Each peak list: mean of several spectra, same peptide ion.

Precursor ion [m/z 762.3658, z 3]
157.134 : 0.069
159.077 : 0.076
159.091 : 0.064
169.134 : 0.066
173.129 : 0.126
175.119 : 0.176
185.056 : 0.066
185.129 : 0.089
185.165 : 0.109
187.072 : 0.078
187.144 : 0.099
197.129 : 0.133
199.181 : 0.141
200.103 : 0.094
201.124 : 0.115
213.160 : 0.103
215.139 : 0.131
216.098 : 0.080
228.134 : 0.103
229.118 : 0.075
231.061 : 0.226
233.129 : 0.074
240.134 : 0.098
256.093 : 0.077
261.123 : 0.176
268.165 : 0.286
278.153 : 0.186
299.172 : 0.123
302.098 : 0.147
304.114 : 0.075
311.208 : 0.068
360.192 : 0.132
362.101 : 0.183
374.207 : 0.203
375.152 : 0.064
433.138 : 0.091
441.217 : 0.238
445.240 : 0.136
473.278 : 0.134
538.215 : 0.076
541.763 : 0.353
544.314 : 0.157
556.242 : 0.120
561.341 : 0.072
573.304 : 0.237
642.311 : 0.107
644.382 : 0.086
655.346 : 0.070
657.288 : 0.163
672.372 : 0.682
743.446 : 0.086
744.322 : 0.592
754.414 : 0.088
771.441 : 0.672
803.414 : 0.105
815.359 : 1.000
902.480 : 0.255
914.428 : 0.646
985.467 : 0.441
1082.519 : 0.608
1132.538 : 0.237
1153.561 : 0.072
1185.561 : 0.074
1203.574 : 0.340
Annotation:
mz,ion
815.36,y(7)
672.37,b(6)
771.44,b(7)
914.43,y(8)
1082.52,y(10)
744.32,y(6)
985.47,y(9)
541.76,y(10)++
1203.57,b(11)
268.17,PAV internal
902.48,b(8)
441.22,y(3)
1132.54,b(10)
573.30,PYIAQ internal
231.06,N[Deamidated]D internal
374.21,PYI internal
278.15,y(2)
362.10,MN[Deamidated]D internal
261.12,y(2)-NH3
657.29,y(5)
544.31,b(5)
302.10,N[Deamidated]DA internal
445.24,PYIA internal
473.28,b(4)
197.13,b(2)
360.19,b(3)
299.17,AQV internal
556.24,y(4)
228.13,QV internal
240.13,APA internal
200.10,AQ internal
433.14,MN[Deamidated]DA internal
185.13,IA internal
754.41,b(7)-NH3
743.45,a(7)
644.38,a(6)
187.07,DA internal
159.08,AS internal
304.11,STD internal
1185.56,b(11)-H2O
1153.56,y(11)
655.35,b(6)-NH3
157.13,IA-CO internal
169.13,a(2)
375.15,ASTD internal
Peptide call: VPYIAQVMN[Deamidated]DAPAVASTDYMK (prob. 99%)
Modified residues: deamidation on N9
Molecular formula: C101H157N23O33S2
Matched intensity: 85%
Source protein: Pyruvate dehydrogenase E1 component (aceE, P0AFG8)
Location: 786-806
Species: Escherichia coli
Residues the ladder does not order: V1-P2, N9-D10, M20-K21

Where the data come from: The sample was sourced from Escherichia coli. Fragmentation was carried out by HCD.